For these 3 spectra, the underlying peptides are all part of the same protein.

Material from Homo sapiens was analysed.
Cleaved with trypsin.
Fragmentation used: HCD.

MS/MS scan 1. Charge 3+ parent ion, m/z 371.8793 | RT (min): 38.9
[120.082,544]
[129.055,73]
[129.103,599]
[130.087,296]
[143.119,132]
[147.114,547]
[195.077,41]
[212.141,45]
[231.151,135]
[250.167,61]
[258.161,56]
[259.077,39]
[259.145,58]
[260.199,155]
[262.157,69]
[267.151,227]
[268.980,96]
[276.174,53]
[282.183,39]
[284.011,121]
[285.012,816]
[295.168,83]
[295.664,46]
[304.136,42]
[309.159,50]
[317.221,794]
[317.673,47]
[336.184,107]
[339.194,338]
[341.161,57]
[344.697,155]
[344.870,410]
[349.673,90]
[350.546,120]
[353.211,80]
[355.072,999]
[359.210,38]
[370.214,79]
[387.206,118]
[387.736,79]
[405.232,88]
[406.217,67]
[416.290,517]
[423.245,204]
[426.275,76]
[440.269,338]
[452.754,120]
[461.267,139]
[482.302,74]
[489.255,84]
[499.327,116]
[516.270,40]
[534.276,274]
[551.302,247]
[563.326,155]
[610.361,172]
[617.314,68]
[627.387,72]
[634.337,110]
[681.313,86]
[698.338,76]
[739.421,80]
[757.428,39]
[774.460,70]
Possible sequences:
1. KFFQM(+15.99)VGLK (high)
Marked peaks: 120.082 (immonium F), 129.103 (y1-H2O), 130.087 (y1-NH3), 147.114 (y1), 258.161 (b2-H2O), 259.145 (b2-NH3), 260.199 (y2), 267.151 (b4-H2O²⁺), 276.174 (b2), 304.136 (int M(+15.99)VG), 317.221 (y3), 341.161 (b5-NH3²⁺), 349.673 (b5²⁺), 350.546 (precursor-CH4SO³⁺), 405.232 (b3-H2O), 406.217 (b3-NH3), 416.290 (y4), 423.245 (b3), 499.327 (y5-CH4SO), 534.276 (b4-NH3), 551.302 (b4), 563.326 (y5), 627.387 (y6-CH4SO), 634.337 (b5-CH4SO), 681.313 (b5-NH3), 698.338 (b5), 774.460 (y7-CH4SO)

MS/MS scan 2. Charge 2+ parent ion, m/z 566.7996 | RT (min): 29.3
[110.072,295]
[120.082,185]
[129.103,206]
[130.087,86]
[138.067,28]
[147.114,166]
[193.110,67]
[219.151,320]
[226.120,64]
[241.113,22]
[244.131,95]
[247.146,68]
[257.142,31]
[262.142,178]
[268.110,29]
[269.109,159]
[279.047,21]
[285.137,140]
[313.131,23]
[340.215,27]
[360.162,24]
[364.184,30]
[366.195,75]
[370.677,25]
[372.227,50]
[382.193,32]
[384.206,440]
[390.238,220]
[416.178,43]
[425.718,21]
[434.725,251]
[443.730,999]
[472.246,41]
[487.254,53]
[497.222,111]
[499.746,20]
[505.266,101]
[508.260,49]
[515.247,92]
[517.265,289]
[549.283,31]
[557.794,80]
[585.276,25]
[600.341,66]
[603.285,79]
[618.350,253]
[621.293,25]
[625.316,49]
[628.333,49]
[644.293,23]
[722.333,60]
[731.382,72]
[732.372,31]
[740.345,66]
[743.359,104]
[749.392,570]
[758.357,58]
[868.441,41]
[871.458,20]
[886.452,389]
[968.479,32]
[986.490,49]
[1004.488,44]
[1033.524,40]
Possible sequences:
1. VFHMLDKDK (high)
Marked peaks: 110.072 (immonium H), 120.082 (immonium F), 129.103 (y1-H2O), 130.087 (y1-NH3), 147.114 (y1), 219.151 (a2), 241.113 (int HM-CO), 244.131 (y2-H2O), 247.146 (b2), 257.142 (int FH-CO), 262.142 (y2), 269.109 (int HM), 285.137 (int FH), 360.162 (int MLD), 366.195 (b3-H2O), 372.227 (y3-H2O), 382.193 (int HML), 384.206 (b3), 390.238 (y3), 416.178 (int FHM), 434.725 (y7-H2O²⁺), 443.730 (y7²⁺), 472.246 (int LDKD), 487.254 (y4-H2O), 497.222 (int HMLD), 505.266 (y4), 508.260 (y8-H2O²⁺), 515.247 (b4), 517.265 (y8²⁺), 557.794 (precursor-H2O²⁺), 600.341 (y5-H2O), 618.350 (y5), 628.333 (b5), 731.382 (y6-H2O), 732.372 (y6-NH3), 743.359 (b6), 749.392 (y6), 868.441 (y7-H2O), 871.458 (b7), 886.452 (y7), 968.479 (b8-H2O), 986.490 (b8), 1033.524 (y8)

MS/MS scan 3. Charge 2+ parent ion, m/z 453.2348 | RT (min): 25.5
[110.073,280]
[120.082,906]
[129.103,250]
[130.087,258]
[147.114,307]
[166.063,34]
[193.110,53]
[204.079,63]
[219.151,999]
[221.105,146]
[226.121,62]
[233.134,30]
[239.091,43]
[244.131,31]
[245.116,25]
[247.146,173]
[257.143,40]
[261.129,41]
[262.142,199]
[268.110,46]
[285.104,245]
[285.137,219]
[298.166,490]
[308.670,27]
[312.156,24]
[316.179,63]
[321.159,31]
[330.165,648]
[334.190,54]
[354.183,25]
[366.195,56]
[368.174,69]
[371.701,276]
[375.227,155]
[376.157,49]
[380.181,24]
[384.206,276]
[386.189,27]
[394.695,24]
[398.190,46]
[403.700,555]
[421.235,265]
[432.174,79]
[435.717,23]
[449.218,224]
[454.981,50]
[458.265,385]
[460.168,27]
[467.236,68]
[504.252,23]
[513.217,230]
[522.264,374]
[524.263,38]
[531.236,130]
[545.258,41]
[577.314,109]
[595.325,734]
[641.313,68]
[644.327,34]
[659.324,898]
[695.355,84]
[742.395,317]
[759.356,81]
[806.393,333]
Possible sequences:
1. VFHM(+15.99)LDK (high)
Marked peaks: 110.073 (immonium H), 120.082 (immonium F), 129.103 (y1-H2O), 130.087 (y1-NH3), 147.114 (y1), 219.151 (a2), 233.134 (int M(+15.99)L-CO), 244.131 (y2-H2O), 245.116 (y2-NH3), 247.146 (b2), 257.143 (int FH-CO), 261.129 (int M(+15.99)L), 262.142 (y2), 285.104 (int HM(+15.99)), 285.137 (int FH), 298.166 (y5-CH4SO²⁺), 321.159 (y5-H2O²⁺), 330.165 (y5²⁺), 366.195 (b3-H2O), 371.701 (y6-CH4SO²⁺), 375.227 (y3), 376.157 (int M(+15.99)LD), 380.181 (b6²⁺), 384.206 (b3), 394.695 (y6-H2O²⁺), 398.190 (int HM(+15.99)L), 403.700 (y6²⁺), 421.235 (precursor-CH4SO²⁺), 432.174 (int FHM(+15.99)), 458.265 (y4-CH4SO), 504.252 (y4-H2O), 513.217 (int HM(+15.99)LD), 522.264 (y4), 545.258 (int FHM(+15.99)L), 595.325 (y5-CH4SO), 641.313 (y5-H2O), 644.327 (b5), 659.324 (y5), 695.355 (b6-CH4SO), 742.395 (y6-CH4SO), 759.356 (b6), 806.393 (y6)

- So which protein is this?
  Parvalbumin alpha (PVALB, P20472).

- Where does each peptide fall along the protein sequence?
  KFFQMVGLK (29-37), VFHMLDK (47-53), VFHMLDKDK (47-55).

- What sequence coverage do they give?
  18/110 residues (16%).